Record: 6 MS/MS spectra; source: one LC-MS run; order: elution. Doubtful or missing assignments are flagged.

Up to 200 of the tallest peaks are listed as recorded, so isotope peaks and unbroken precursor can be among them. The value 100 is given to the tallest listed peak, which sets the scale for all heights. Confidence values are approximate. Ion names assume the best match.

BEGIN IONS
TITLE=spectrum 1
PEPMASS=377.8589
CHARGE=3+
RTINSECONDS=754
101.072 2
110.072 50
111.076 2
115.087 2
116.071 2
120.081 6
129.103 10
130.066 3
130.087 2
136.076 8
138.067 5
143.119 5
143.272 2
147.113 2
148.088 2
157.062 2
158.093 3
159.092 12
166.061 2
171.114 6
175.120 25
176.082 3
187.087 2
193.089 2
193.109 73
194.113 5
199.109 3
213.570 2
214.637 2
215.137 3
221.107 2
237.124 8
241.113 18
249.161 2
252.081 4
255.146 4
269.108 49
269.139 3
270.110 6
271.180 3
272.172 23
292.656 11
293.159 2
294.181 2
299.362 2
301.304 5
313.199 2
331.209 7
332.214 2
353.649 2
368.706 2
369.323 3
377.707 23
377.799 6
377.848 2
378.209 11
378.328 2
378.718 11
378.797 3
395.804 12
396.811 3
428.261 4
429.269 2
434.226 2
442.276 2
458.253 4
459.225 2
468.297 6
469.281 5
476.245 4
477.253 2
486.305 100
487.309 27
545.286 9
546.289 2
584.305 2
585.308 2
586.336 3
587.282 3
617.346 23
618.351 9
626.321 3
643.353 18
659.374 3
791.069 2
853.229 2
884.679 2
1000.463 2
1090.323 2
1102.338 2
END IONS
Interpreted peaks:
- 175.120: y(1)
- 272.172: y(2)
- 458.253: y(3)
- 545.286: y(4)
- 459.225: b(5)
- 587.282: b(6)
- 158.093: y(1)-NH3
- 255.146: y(2)-NH3
- 193.089: b(4)-NH3++
- 221.107: b(5)-H2O++
- 101.072: imm(Q)
- 159.092: imm(W)
- 546.289: y(4) iso1
Call: KGESGQSWPR (confidence 0.90)
Formula: C48H74N16O16; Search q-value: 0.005; Species: Homo sapiens

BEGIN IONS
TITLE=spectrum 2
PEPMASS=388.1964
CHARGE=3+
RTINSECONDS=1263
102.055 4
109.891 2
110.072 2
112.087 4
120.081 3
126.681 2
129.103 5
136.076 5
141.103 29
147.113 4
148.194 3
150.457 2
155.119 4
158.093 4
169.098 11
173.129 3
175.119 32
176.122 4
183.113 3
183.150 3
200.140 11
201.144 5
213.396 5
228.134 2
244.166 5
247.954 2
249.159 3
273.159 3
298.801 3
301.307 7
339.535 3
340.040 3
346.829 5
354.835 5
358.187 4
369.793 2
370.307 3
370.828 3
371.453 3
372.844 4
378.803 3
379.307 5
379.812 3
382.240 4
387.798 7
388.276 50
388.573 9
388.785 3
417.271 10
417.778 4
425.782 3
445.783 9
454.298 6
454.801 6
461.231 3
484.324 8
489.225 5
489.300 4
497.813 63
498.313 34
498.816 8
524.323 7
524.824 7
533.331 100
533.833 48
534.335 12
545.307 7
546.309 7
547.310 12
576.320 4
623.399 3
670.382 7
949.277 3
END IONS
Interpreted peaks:
- 147.113: y(1)
- 244.166: y(2)
- 545.307: y(5)
- 273.159: y(5)++
- 358.187: b(3)
- 489.225: b(4)
- 129.103: y(1)-H2O
- 461.231: a(4)
- 102.055: imm(E)
- 112.087: imm(R-NH3)
- 120.081: imm(F)
Call: RNSMEPGFPK (confidence 0.90)
Formula: C50H79N15O15S; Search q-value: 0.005; Species: Homo sapiens

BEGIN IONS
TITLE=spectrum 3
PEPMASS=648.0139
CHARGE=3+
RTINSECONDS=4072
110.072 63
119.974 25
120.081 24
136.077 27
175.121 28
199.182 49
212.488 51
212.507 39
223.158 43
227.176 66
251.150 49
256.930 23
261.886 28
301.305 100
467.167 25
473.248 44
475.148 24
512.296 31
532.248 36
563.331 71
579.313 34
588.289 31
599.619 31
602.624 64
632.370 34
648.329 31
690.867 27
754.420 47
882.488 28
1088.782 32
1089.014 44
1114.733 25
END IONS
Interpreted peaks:
- 175.121: y(1)
- 512.296: y(4)
- 754.420: y(6)
- 882.488: y(7)
- 251.150: b(2)
- 563.331: b(5)
- 223.158: a(2)
- 110.072: imm(H)
Call: HLLQAPVDDAQEILHSR (confidence 0.90)
Formula: C84H136N26O27; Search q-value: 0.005; Species: Homo sapiens

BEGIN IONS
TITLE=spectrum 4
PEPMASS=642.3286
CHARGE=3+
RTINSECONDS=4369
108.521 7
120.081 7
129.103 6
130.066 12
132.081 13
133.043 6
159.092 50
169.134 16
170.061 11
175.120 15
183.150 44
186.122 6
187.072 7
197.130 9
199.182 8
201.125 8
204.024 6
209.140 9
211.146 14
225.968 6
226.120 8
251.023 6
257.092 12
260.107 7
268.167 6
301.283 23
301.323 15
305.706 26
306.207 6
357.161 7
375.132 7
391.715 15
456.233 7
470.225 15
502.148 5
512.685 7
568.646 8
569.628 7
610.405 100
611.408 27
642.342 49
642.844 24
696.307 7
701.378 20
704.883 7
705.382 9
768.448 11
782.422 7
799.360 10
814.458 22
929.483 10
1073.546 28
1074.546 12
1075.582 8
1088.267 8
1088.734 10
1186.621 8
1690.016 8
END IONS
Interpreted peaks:
- 175.120: y(1)
- 610.405: y(5)
- 305.706: y(5)++
- 704.883: y(12)++
- 357.161: int PVC[+57.0215]
- 375.132: int C[+57.0215]VD
- 133.043: imm(C(cam))
- 159.092: imm(W)
- 306.207: y(5)++ iso1
- 611.408: y(5) iso1
- 705.382: y(12)++ iso1
Call: WSGGEPVC[+57.0215]VDIDPPKIR (confidence 0.60)

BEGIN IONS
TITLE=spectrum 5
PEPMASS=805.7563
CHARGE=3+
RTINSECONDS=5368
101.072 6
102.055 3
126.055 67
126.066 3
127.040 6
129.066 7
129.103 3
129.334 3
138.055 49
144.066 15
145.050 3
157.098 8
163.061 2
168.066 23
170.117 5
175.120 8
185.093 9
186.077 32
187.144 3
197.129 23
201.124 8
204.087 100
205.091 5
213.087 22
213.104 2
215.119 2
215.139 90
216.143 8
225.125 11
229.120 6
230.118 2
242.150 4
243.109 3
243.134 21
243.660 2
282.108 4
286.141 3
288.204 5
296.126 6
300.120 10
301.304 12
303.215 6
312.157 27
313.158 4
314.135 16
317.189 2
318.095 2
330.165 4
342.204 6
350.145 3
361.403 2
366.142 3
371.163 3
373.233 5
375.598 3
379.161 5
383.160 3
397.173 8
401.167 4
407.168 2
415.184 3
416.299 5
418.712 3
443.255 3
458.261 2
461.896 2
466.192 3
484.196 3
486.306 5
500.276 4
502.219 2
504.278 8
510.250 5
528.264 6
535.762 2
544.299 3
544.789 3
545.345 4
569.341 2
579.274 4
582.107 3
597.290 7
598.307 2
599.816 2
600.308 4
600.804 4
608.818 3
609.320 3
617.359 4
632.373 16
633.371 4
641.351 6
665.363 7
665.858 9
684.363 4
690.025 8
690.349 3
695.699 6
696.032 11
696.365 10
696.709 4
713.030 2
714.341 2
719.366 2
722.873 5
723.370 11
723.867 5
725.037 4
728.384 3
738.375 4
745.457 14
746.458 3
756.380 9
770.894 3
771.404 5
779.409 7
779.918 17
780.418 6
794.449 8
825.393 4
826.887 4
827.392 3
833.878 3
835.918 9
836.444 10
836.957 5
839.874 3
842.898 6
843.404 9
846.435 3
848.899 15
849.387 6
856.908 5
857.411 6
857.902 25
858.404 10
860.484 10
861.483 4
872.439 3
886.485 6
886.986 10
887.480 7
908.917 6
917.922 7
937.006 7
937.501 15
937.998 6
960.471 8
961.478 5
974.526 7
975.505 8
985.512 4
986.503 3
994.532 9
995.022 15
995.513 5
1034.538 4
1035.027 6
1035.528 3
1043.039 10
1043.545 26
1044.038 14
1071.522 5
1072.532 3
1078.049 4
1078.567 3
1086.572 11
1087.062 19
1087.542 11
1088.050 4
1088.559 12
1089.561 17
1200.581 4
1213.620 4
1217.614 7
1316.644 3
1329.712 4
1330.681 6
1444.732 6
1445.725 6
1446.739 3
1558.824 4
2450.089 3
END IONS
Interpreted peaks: none
Call: none found
Several fragments fit a peptide of similar m/z: EISPDTTLLDLQNNDISELRK, 3+, precursor 805.42. Ions: b(2) 243.134, y(2) 303.215, b(3) 330.165, y(3) 416.299, y(5) 632.373, y(6) 745.457, y(7) 860.484, y(8) 974.526, y(11) 1329.712, y(12) 1444.732

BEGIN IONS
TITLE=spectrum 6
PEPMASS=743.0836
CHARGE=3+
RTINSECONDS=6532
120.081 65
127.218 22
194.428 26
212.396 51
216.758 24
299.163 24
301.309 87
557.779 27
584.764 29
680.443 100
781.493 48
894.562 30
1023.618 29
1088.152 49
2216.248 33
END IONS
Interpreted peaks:
- 680.443: y(6)
- 781.493: y(7)
- 894.562: y(8)
- 1023.618: y(9)
- 120.081: imm(F)
Call: MSVQPTVSLGGFEITPPVVLR (confidence 0.60)

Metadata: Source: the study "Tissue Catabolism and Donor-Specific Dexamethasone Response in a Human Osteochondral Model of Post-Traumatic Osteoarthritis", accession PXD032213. Sampled organism(s): Homo sapiens. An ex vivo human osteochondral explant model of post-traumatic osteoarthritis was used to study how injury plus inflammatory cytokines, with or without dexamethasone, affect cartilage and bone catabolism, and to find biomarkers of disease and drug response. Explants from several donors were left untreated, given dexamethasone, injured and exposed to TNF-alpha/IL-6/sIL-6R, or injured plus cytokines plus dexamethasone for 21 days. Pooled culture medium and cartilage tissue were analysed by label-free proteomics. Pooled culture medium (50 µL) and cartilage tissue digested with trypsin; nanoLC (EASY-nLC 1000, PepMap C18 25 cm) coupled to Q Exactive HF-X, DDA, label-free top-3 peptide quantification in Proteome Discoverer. Experimental condition: material: articular cartilage; clinical group: normal (Collins grade 0-1); treatment: no treatment; time: 21 days culture; medium: low-glucose phenol red-free DMEM. Proteins were cut into peptides with trypsin. Recorded with HCD fragmentation (instrument: Q Exactive HF-X).